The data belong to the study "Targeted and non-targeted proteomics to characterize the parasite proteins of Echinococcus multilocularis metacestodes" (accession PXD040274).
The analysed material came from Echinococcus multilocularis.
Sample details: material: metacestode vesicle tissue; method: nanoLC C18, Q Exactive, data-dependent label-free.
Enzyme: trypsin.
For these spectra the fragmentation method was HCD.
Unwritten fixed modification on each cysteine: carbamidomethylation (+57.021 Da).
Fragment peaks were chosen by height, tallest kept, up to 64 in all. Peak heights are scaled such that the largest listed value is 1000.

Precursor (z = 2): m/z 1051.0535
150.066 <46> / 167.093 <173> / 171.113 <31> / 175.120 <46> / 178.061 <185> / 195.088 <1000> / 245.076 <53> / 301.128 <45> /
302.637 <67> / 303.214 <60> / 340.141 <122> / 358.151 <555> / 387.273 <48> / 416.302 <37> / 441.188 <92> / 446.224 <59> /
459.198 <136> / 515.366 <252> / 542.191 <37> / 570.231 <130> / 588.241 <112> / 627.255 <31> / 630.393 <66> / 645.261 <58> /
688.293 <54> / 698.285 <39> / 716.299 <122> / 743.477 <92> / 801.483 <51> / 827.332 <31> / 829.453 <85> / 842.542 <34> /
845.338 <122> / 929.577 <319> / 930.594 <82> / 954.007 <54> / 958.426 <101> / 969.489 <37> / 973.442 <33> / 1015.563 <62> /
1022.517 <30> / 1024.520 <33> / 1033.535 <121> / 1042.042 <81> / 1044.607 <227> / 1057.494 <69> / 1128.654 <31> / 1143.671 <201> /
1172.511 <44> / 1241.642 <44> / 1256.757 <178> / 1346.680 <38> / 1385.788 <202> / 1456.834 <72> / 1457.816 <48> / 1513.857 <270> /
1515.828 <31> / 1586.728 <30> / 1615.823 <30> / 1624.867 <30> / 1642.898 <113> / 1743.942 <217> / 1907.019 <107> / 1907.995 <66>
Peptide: GHYTEGAELVDSVLDVIRK (75%); or GHYTEGAELVDSVLDIVRK (20%)
The fragments do not clearly separate these candidates.
Measured neutral mass: 2100.092 Da
Annotated peaks (best match): [(167.093, "a2+"), (195.088, "b2+"), (301.128, "internal HY"), (303.214, "y2+"), (340.141, "b3-H2O+"), (358.151, "b3+"), (416.302, "y3+"), (441.188, "b4-H2O+"), (459.198, "b4+"), (515.366, "y4+"), (570.231, "b5-H2O+"), (588.241, "b5+"), (627.255, "b6-H2O+"), (630.393, "y5+"), (645.261, "b6+"), (698.285, "b7-H2O+"), (716.299, "b7+"), (743.477, "y6+"), (827.332, "b8-H2O+"), (842.542, "y7+"), (845.338, "b8+"), (929.577, "y8+"), (954.007, "y17++"), (958.426, "b9+"), (969.489, "b18-NH3++"), (1042.042, "prec-H2O++"), (1044.607, "y9+"), (1057.494, "b10+"), (1143.671, "y10+"), (1172.511, "b11+"), (1256.757, "y11+"), (1385.788, "y12+"), (1456.834, "y13+"), (1513.857, "y14+"), (1586.728, "b15+"), (1642.898, "y15+"), (1743.942, "y16+"), (1907.019, "y17+")]